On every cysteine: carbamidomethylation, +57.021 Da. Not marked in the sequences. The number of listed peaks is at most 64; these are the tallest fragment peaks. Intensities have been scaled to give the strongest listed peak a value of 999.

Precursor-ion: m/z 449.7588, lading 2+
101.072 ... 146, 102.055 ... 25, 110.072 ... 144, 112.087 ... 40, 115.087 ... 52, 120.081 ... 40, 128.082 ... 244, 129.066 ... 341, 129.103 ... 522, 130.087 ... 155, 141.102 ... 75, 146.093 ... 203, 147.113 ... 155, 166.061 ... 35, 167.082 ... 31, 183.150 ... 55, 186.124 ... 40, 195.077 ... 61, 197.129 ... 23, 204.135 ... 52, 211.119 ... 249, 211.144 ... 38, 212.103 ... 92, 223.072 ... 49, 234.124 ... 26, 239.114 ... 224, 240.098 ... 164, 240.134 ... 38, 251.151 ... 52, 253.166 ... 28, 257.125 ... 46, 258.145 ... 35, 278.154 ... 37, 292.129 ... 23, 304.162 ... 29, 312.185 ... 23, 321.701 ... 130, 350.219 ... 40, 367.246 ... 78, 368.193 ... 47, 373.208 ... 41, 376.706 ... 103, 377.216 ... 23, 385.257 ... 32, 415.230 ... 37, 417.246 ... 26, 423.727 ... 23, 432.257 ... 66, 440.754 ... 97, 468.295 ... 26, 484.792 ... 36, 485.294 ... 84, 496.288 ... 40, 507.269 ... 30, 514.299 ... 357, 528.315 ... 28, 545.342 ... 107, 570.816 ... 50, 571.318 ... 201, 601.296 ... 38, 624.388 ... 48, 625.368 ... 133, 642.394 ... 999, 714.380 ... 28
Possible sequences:
#1 QQPLREK | 98%
PTMs: none; Theoretical neutral mass: 897.5032 Da; Mass error: -0.2 ppm; Share of listed intensity explained: 55%; Source protein: Protein diaphanous homolog 1 (Diaph1, O08808); Taxon: Mus musculus; Order not shown by the fragments: none
Ion assignments: 101.07 -> a1 | 102.06 -> Imm-E | 112.09 -> Imm-R-NH3 | 129.10 -> y1-H2O | 130.09 -> y1-NH3 | 147.11 -> y1 | 183.15 -> int(PL-CO) | 211.14 -> int(PL) | 239.11 -> b2-H2O | 240.10 -> b2-NH3 | 257.13 -> b2 | 258.15 -> y2-H2O | 312.19 -> b5++ | 321.70 -> y5++ | 367.25 -> int(PLR) | 368.19 -> b6-NH3++ | 376.71 -> b6++ | 377.22 -> y6-NH3++ | 415.23 -> y3-NH3 | 432.26 -> y3 | 440.75 -> parent-H2O++ | 496.29 -> int(PLRE) | 528.32 -> y4-NH3 | 545.34 -> y4 | 624.39 -> y5-H2O | 625.37 -> y5-NH3 | 642.39 -> y5

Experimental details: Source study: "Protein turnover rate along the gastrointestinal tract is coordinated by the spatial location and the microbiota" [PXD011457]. The biological source of the sample is Mus musculus. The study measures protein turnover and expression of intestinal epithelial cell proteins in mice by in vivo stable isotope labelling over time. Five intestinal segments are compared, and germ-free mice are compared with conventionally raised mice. Sample conditions: fraction: SAX fraction pH 11. Digested with trypsin. The spectra were recorded with HCD fragmentation.